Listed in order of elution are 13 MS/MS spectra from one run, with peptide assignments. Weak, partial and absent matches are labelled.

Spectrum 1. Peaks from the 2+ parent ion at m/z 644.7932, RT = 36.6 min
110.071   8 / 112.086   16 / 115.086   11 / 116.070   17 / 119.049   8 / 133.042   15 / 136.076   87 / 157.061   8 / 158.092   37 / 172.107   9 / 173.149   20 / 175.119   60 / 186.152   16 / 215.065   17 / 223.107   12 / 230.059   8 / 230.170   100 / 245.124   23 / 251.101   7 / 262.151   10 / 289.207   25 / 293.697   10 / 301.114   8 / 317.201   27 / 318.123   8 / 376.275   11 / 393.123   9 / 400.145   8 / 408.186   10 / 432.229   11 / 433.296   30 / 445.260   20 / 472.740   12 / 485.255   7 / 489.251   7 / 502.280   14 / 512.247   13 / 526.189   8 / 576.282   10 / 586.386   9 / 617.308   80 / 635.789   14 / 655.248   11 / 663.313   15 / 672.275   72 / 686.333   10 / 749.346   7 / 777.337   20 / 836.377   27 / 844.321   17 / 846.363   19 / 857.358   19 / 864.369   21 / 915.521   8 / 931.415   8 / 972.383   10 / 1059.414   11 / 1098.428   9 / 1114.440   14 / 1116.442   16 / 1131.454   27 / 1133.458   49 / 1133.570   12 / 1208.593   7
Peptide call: [TMT6plex]-SDGSSYQC[Carbamidomethyl]R (0.80)
Peak labels:
110.071   8 ? / 112.086   16 immonium R-17 / 115.086   11 ? / 116.070   17 ? / 119.049   8 ? / 133.042   15 immonium C(cam) / 136.076   87 immonium Y / 157.061   8 ? / 158.092   37 y_1-17 / 172.107   9 ? / 173.149   20 ? / 175.119   60 y_1 / 186.152   16 ? / 215.065   17 ? / 223.107   12 ? / 230.059   8 ? / 230.170   100 tag ion / 245.124   23 ? / 251.101   7 ? / 262.151   10 ? / 289.207   25 a_1 / 293.697   10 ? / 301.114   8 ? / 317.201   27 b_1 / 318.123   8 y_2-17 / 376.275   11 ? / 393.123   9 ? / 400.145   8 ? / 408.186   10 ? / 432.229   11 b_2 / 433.296   30 ? / 445.260   20 ? / 472.740   12 ? / 485.255   7 ? / 489.251   7 b_3 / 502.280   14 ? / 512.247   13 ? / 526.189   8 ? / 576.282   10 b_4 / 586.386   9 ? / 617.308   80 ? / 635.789   14 p-18^2 / 655.248   11 ? / 663.313   15 b_5 / 672.275   72 ? / 686.333   10 ? / 749.346   7 ? / 777.337   20 ? / 836.377   27 ? / 844.321   17 ? / 846.363   19 ? / 857.358   19 y_7 / 864.369   21 ? / 915.521   8 ? / 931.415   8 ? / 972.383   10 y_8 / 1059.414   11 ? / 1098.428   9 ? / 1114.440   14 ? / 1116.442   16 ? / 1131.454   27 ? / 1133.458   49 ? / 1133.570   12 ? / 1208.593   7 ?

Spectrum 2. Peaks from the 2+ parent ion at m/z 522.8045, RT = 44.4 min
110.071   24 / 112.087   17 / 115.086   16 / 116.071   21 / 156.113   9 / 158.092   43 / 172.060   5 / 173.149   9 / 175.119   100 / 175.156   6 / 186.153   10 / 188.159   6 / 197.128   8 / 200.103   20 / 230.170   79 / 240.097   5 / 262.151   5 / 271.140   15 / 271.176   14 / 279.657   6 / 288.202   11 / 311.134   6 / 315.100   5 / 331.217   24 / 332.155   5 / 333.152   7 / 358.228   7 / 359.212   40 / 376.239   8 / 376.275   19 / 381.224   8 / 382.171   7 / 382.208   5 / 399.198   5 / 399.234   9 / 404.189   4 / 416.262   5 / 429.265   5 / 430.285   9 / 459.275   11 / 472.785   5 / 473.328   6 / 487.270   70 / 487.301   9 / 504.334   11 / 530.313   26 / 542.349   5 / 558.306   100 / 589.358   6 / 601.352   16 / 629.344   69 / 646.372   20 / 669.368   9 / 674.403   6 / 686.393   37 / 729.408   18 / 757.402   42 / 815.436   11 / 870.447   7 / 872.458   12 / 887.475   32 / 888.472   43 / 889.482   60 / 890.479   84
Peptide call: [TMT6plex]-EQAAQLR (0.45); or [TMT6plex]-EQAAQIR (0.45)
Peak labels under the best match:
110.071   24 ? / 112.087   17 immonium R-17 / 115.086   16 ? / 116.071   21 ? / 156.113   9 ? / 158.092   43 y_1-17 / 172.060   5 ? / 173.149   9 ? / 175.119   100 y_1 / 175.156   6 ? / 186.153   10 ? / 188.159   6 ? / 197.128   8 ? / 200.103   20 int QA / 230.170   79 tag ion / 240.097   5 ? / 262.151   5 ? / 271.140   15 int QAA / 271.176   14 y_2-17 / 279.657   6 ? / 288.202   11 y_2 / 311.134   6 ? / 315.100   5 ? / 331.217   24 a_1 / 332.155   5 ? / 333.152   7 ? / 358.228   7 ? / 359.212   40 b_1 / 376.239   8 ? / 376.275   19 ? / 381.224   8 ? / 382.171   7 ? / 382.208   5 ? / 399.198   5 int QAAQ / 399.234   9 y_3-17 / 404.189   4 ? / 416.262   5 y_3 / 429.265   5 ? / 430.285   9 ? / 459.275   11 a_2 / 472.785   5 ? / 473.328   6 ? / 487.270   70 b_2 / 487.301   9 y_4 / 504.334   11 ? / 530.313   26 a_3 / 542.349   5 ? / 558.306   100 b_3 / 589.358   6 ? / 601.352   16 a_4 / 629.344   69 b_4 / 646.372   20 ? / 669.368   9 y_6-17 / 674.403   6 ? / 686.393   37 y_6 / 729.408   18 a_5 / 757.402   42 b_5 / 815.436   11 ? / 870.447   7 ? / 872.458   12 ? / 887.475   32 ? / 888.472   43 ? / 889.482   60 ? / 890.479   84 ?

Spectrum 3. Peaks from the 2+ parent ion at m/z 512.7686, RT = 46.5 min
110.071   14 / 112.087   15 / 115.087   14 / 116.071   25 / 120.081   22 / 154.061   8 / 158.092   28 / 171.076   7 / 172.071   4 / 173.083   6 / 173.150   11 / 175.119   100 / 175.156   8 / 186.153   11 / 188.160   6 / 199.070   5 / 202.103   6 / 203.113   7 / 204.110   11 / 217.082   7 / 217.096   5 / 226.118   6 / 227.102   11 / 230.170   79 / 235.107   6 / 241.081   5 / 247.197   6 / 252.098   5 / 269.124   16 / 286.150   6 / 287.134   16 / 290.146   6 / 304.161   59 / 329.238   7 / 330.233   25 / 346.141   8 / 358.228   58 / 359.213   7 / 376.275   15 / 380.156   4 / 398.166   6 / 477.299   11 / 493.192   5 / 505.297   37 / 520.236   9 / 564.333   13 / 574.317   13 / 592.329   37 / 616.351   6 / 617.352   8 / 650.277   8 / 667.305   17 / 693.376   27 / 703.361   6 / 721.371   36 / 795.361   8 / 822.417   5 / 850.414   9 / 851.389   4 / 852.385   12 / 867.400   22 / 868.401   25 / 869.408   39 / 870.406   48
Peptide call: [TMT6plex]-AGFESER (0.20); or [TMT6plex]-AGFSEER (0.05)
Peak labels under the best match:
110.071   14 ? / 112.087   15 immonium R-17 / 115.087   14 ? / 116.071   25 ? / 120.081   22 immonium F / 154.061   8 ? / 158.092   28 y_1-17 / 171.076   7 ? / 172.071   4 ? / 173.083   6 ? / 173.150   11 ? / 175.119   100 y_1 / 175.156   8 ? / 186.153   11 ? / 188.160   6 ? / 199.070   5 int ES-18 / 202.103   6 ? / 203.113   7 ? / 204.110   11 ? / 217.082   7 int ES / 217.096   5 ? / 226.118   6 ? / 227.102   11 ? / 230.170   79 tag ion / 235.107   6 ? / 241.081   5 ? / 247.197   6 ? / 252.098   5 ? / 269.124   16 ? / 286.150   6 y_2-18 / 287.134   16 y_2-17 / 290.146   6 ? / 304.161   59 y_2 / 329.238   7 ? / 330.233   25 a_2 / 346.141   8 ? / 358.228   58 b_2 / 359.213   7 ? / 376.275   15 ? / 380.156   4 ? / 398.166   6 ? / 477.299   11 a_3 / 493.192   5 int FESE / 505.297   37 b_3 / 520.236   9 y_4 / 564.333   13 ? / 574.317   13 ? / 592.329   37 ? / 616.351   6 ? / 617.352   8 ? / 650.277   8 y_5-17 / 667.305   17 y_5 / 693.376   27 a_5 / 703.361   6 b_5-18 / 721.371   36 b_5 / 795.361   8 ? / 822.417   5 a_6 / 850.414   9 b_6 / 851.389   4 ? / 852.385   12 ? / 867.400   22 ? / 868.401   25 ? / 869.408   39 ? / 870.406   48 ?

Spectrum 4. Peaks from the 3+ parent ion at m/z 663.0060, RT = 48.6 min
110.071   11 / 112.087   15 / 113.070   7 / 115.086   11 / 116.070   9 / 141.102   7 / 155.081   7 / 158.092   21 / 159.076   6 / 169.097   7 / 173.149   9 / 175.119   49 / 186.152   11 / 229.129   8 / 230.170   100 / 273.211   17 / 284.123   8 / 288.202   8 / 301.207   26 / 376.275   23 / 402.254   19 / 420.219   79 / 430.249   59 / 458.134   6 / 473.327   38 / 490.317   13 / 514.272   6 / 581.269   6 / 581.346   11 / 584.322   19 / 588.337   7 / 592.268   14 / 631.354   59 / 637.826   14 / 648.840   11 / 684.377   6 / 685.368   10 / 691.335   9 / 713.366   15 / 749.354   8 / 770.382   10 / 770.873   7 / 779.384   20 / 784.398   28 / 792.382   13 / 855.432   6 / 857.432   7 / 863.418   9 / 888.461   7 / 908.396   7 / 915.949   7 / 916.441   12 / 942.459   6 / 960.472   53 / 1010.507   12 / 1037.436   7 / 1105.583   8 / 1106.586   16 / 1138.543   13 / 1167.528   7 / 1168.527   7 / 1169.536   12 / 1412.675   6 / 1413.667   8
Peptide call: no confident match

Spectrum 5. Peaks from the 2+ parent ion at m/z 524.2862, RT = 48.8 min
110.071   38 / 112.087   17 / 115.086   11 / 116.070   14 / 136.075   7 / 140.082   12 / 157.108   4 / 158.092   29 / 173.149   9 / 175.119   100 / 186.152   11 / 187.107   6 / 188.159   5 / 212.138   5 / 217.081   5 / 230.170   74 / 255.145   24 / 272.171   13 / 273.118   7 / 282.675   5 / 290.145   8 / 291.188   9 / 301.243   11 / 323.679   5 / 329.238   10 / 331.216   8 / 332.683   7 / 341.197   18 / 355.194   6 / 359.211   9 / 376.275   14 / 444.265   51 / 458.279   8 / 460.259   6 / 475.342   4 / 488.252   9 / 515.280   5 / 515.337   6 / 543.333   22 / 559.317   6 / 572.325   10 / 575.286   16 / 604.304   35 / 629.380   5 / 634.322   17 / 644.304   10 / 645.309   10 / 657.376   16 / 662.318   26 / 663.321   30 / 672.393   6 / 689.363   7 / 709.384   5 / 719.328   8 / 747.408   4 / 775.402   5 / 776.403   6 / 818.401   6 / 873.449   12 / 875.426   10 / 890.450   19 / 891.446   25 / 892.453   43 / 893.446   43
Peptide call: [TMT6plex]-VDVNTDR (0.85)
Peak labels:
110.071   38 ? / 112.087   17 immonium R-17 / 115.086   11 ? / 116.070   14 ? / 136.075   7 ? / 140.082   12 ? / 157.108   4 y_1-18 / 158.092   29 y_1-17 / 173.149   9 ? / 175.119   100 y_1 / 186.152   11 ? / 187.107   6 ? / 188.159   5 ? / 212.138   5 ? / 217.081   5 ? / 230.170   74 tag ion / 255.145   24 ? / 272.171   13 ? / 273.118   7 y_2-17 / 282.675   5 ? / 290.145   8 y_2 / 291.188   9 ? / 301.243   11 a_1 / 323.679   5 ? / 329.238   10 b_1 / 331.216   8 ? / 332.683   7 ? / 341.197   18 ? / 355.194   6 ? / 359.211   9 ? / 376.275   14 ? / 444.265   51 b_2 / 458.279   8 ? / 460.259   6 ? / 475.342   4 ? / 488.252   9 ? / 515.280   5 p-18^2 / 515.337   6 a_3 / 543.333   22 b_3 / 559.317   6 ? / 572.325   10 ? / 575.286   16 ? / 604.304   35 y_5 / 629.380   5 a_4 / 634.322   17 ? / 644.304   10 ? / 645.309   10 ? / 657.376   16 b_4 / 662.318   26 ? / 663.321   30 ? / 672.393   6 ? / 689.363   7 ? / 709.384   5 ? / 719.328   8 y_6 / 747.408   4 ? / 775.402   5 ? / 776.403   6 ? / 818.401   6 ? / 873.449   12 b_6 / 875.426   10 ? / 890.450   19 ? / 891.446   25 ? / 892.453   43 ? / 893.446   43 ?

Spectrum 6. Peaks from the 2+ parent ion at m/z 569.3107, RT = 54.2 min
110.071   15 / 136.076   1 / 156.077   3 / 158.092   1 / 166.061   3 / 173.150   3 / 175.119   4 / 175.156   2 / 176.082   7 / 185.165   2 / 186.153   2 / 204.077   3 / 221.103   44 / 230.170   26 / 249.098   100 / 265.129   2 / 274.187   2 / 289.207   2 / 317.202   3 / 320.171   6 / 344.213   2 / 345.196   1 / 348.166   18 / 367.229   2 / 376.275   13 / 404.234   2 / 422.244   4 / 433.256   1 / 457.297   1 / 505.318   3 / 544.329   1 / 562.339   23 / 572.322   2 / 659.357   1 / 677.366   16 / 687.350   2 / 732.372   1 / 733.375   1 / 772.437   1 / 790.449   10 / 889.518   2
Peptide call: [TMT6plex]-SSGDEGK[TMT6plex] (0.75)
Peak labels:
110.071   15 ? / 136.076   1 ? / 156.077   3 ? / 158.092   1 ? / 166.061   3 ? / 173.150   3 ? / 175.119   4 ? / 175.156   2 ? / 176.082   7 ? / 185.165   2 ? / 186.153   2 ? / 204.077   3 ? / 221.103   44 ? / 230.170   26 tag ion / 249.098   100 ? / 265.129   2 ? / 274.187   2 ? / 289.207   2 a_1 / 317.202   3 b_1 / 320.171   6 ? / 344.213   2 ? / 345.196   1 ? / 348.166   18 ? / 367.229   2 ? / 376.275   13 y_1 / 404.234   2 b_2 / 422.244   4 ? / 433.256   1 a_3 / 457.297   1 ? / 505.318   3 ? / 544.329   1 y_3-18 / 562.339   23 y_3 / 572.322   2 ? / 659.357   1 y_4-18 / 677.366   16 y_4 / 687.350   2 ? / 732.372   1 ? / 733.375   1 ? / 772.437   1 ? / 790.449   10 ? / 889.518   2 ?

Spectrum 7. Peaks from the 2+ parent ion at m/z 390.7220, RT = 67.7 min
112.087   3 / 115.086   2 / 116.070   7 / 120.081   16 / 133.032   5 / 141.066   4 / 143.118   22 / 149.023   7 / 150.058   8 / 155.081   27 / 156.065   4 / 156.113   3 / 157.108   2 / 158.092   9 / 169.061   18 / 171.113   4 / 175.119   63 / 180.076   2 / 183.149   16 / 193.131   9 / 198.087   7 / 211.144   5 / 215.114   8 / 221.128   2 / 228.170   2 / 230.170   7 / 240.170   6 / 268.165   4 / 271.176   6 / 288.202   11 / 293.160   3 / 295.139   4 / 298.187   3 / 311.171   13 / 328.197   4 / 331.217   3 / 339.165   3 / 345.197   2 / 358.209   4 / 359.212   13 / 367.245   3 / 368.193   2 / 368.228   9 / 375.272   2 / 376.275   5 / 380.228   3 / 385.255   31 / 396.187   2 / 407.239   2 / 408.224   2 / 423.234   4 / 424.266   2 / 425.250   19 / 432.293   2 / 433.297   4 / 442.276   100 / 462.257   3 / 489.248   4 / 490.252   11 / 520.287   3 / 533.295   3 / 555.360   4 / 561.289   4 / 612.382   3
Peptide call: [Acetyl]-AGAPGPLR (0.35)
Peak labels:
112.087   3 immonium R-17 / 115.086   2 ? / 116.070   7 ? / 120.081   16 ? / 133.032   5 ? / 141.066   4 ? / 143.118   22 ? / 149.023   7 ? / 150.058   8 ? / 155.081   27 int PG / 156.065   4 ? / 156.113   3 ? / 157.108   2 y_1-18 / 158.092   9 y_1-17 / 169.061   18 ? / 171.113   4 ? / 175.119   63 y_1 / 180.076   2 ? / 183.149   16 int PL-28 / 193.131   9 ? / 198.087   7 ? / 211.144   5 int PL / 215.114   8 ? / 221.128   2 ? / 228.170   2 ? / 230.170   7 ? / 240.170   6 ? / 268.165   4 int GPL / 271.176   6 y_2-17 / 288.202   11 y_2 / 293.160   3 ? / 295.139   4 ? / 298.187   3 ? / 311.171   13 a_4 / 328.197   4 ? / 331.217   3 ? / 339.165   3 b_4 / 345.197   2 ? / 358.209   4 ? / 359.212   13 ? / 367.245   3 y_3-18 / 368.193   2 a_5 / 368.228   9 y_3-17 / 375.272   2 ? / 376.275   5 ? / 380.228   3 ? / 385.255   31 y_3 / 396.187   2 b_5 / 407.239   2 ? / 408.224   2 ? / 423.234   4 ? / 424.266   2 y_4-18 / 425.250   19 y_4-17 / 432.293   2 ? / 433.297   4 ? / 442.276   100 y_4 / 462.257   3 ? / 489.248   4 ? / 490.252   11 ? / 520.287   3 ? / 533.295   3 ? / 555.360   4 ? / 561.289   4 ? / 612.382   3 ?

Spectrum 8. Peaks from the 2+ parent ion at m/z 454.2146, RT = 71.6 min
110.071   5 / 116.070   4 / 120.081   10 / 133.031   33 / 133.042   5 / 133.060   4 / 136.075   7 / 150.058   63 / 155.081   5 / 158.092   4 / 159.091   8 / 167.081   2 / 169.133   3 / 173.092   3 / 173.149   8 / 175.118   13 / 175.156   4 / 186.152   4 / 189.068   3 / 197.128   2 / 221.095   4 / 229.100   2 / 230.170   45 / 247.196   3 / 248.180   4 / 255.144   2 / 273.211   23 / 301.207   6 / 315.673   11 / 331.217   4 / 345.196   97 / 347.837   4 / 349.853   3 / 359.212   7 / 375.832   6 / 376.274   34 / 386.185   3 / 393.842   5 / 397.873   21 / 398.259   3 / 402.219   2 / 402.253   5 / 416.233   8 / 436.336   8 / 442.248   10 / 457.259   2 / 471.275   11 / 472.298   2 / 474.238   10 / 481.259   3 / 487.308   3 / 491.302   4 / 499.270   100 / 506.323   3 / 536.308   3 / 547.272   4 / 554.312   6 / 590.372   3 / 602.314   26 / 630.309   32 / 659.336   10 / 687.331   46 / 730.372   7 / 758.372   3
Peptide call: none found

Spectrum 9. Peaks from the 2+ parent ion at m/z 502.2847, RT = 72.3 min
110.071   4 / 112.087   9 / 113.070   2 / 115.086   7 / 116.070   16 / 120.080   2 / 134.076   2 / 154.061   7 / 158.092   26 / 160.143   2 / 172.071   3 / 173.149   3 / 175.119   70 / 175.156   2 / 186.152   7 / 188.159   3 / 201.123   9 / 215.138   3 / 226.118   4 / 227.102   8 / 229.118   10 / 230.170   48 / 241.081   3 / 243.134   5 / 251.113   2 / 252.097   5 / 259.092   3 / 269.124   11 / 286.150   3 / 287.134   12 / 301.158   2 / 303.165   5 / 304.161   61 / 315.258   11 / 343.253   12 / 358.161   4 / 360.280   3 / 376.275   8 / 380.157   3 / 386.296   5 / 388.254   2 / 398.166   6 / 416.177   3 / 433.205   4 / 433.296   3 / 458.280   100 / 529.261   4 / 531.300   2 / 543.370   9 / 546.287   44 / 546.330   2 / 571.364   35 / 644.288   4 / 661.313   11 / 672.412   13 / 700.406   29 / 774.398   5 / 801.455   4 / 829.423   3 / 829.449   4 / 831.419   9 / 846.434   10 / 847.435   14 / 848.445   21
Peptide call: no peptide assigned

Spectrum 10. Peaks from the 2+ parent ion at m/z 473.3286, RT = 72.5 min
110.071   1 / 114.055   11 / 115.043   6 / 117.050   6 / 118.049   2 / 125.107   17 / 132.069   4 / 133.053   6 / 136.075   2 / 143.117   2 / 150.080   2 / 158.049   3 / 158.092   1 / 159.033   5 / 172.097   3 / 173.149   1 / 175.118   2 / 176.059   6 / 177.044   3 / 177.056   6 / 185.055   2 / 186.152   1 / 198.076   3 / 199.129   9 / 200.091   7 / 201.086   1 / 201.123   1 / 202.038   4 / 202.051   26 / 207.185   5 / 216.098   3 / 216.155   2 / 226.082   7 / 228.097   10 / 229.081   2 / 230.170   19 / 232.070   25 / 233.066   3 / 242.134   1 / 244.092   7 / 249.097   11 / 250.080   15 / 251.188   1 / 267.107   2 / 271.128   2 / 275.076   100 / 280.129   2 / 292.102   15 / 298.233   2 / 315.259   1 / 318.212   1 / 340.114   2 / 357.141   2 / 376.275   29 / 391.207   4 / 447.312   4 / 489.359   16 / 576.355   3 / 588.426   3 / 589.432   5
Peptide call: unknown

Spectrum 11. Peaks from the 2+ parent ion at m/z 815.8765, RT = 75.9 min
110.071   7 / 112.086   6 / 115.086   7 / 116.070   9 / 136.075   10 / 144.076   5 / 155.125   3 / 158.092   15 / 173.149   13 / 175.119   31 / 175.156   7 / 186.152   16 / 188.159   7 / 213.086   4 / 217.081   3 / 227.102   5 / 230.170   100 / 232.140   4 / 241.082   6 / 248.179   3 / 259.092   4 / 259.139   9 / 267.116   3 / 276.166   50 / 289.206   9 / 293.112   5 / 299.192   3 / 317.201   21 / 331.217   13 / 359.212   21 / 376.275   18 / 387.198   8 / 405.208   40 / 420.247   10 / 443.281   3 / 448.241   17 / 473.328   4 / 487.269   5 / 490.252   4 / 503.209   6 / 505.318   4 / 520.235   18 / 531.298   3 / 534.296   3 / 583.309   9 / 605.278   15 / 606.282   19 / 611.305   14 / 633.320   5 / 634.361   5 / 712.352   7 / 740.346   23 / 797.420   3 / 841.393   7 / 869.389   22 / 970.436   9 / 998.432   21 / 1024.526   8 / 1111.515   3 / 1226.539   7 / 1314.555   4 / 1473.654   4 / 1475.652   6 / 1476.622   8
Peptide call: [TMT6plex]-SC[Carbamidomethyl]EREES[Phospho]LRR (0.50)
Peak labels:
110.071   7 ? / 112.086   6 immonium R-17 / 115.086   7 ? / 116.070   9 ? / 136.075   10 ? / 144.076   5 ? / 155.125   3 ? / 158.092   15 y_1-17 / 173.149   13 ? / 175.119   31 y_1 / 175.156   7 ? / 186.152   16 ? / 188.159   7 ? / 213.086   4 ? / 217.081   3 ? / 227.102   5 ? / 230.170   100 tag ion / 232.140   4 ? / 241.082   6 ? / 248.179   3 ? / 259.092   4 ? / 259.139   9 ? / 267.116   3 ? / 276.166   50 ? / 289.206   9 a_1 / 293.112   5 ? / 299.192   3 ? / 317.201   21 b_1 / 331.217   13 y_2 / 359.212   21 ? / 376.275   18 ? / 387.198   8 ? / 405.208   40 ? / 420.247   10 ? / 443.281   3 ? / 448.241   17 ? / 473.328   4 ? / 487.269   5 ? / 490.252   4 ? / 503.209   6 ? / 505.318   4 ? / 520.235   18 ? / 531.298   3 ? / 534.296   3 ? / 583.309   9 ? / 605.278   15 ? / 606.282   19 b_3 / 611.305   14 y_4 / 633.320   5 ? / 634.361   5 ? / 712.352   7 ? / 740.346   23 y_5 / 797.420   3 ? / 841.393   7 ? / 869.389   22 y_6 / 970.436   9 ? / 998.432   21 ? / 1024.526   8 ? / 1111.515   3 ? / 1226.539   7 ? / 1314.555   4 y_9 / 1473.654   4 ? / 1475.652   6 ? / 1476.622   8 ?

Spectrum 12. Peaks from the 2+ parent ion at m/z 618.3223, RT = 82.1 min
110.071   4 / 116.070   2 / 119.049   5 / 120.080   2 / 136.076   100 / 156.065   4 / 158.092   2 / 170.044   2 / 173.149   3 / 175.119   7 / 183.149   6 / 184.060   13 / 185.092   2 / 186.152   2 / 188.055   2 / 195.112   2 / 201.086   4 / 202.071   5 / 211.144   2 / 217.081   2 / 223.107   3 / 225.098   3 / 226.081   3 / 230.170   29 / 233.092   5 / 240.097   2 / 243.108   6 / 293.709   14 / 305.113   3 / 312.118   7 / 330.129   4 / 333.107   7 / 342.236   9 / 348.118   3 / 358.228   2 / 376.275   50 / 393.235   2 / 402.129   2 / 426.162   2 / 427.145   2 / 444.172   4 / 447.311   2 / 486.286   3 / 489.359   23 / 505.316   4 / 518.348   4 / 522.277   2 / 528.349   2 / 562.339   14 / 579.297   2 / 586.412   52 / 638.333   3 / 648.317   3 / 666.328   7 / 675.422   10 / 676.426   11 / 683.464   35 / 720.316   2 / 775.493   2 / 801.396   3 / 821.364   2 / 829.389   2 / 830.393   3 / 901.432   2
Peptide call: no reliable match

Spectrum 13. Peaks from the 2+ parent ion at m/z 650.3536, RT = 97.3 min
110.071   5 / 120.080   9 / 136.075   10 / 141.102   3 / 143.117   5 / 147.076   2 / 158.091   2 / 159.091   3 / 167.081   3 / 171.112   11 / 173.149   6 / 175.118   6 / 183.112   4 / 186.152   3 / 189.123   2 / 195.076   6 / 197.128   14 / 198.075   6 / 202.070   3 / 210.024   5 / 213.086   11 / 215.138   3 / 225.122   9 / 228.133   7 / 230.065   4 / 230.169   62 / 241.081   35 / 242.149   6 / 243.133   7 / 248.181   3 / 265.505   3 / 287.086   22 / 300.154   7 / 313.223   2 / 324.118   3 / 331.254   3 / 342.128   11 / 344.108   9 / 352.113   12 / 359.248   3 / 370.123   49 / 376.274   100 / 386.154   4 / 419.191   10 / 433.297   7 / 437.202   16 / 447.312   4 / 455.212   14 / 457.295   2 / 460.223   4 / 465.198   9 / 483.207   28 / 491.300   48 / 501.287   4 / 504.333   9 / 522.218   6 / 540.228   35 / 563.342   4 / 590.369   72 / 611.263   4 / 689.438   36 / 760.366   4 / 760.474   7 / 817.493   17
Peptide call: unidentified

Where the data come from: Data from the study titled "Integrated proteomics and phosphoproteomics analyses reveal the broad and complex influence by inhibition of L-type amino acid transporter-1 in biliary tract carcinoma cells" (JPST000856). Source species: Homo sapiens. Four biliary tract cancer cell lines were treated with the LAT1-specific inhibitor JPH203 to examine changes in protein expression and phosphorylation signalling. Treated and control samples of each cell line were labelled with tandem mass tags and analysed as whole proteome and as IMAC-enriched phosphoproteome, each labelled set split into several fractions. Experimental condition: strain: KKU-055; material: biliary tract cancer cells; extract: whole proteome. Cleavage enzyme: trypsin. Data were collected on Q Exactive.